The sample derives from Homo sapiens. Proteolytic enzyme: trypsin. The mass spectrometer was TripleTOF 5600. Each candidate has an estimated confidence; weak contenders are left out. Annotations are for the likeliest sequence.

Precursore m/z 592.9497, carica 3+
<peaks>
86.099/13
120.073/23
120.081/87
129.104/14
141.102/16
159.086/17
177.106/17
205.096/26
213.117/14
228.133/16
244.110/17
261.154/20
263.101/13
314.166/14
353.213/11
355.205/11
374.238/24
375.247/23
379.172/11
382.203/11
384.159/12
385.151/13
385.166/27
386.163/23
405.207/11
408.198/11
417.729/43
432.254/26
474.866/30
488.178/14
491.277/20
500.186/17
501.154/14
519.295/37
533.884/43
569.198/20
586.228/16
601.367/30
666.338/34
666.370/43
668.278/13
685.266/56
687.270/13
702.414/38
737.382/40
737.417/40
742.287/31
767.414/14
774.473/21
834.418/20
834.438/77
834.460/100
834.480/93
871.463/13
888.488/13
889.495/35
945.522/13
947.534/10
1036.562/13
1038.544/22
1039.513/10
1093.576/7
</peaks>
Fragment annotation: 261.154 = y2; 374.238 = y3; 601.367 = y5; 702.414 = y6; 888.488 = y8; 385.151 = b3; 500.186 = b4; 685.266 = b6; 742.287 = b7; 129.104 = y1-H2O; 871.463 = y8-NH3; 86.099 = immonium L/I; 120.081 = immonium F
Suggested sequence: [Gln->pyro-Glu]-QLC[Carbamidomethyl]DNAGFDATNILNK
ID confidence: 99%
Other possibilities: nothing close
Mods: cyclisation to pyroglutamate on the N-terminus and carbamidomethylation on C3 | Molecular formula: C75H117N21O27S | Theoretical neutral mass: 1775.8148 Da | Precursor mass error: +7.0 ppm | Bond coverage: 9 of 15 | From protein: T-complex protein 1 subunit eta (CCT7, Q99832) | Position in protein: 448-463 | Measured neutral mass: 1775.827 Da | Order taken from the database: Q1-C3, N5-A6, D9-A10, N12-I13, N15-K16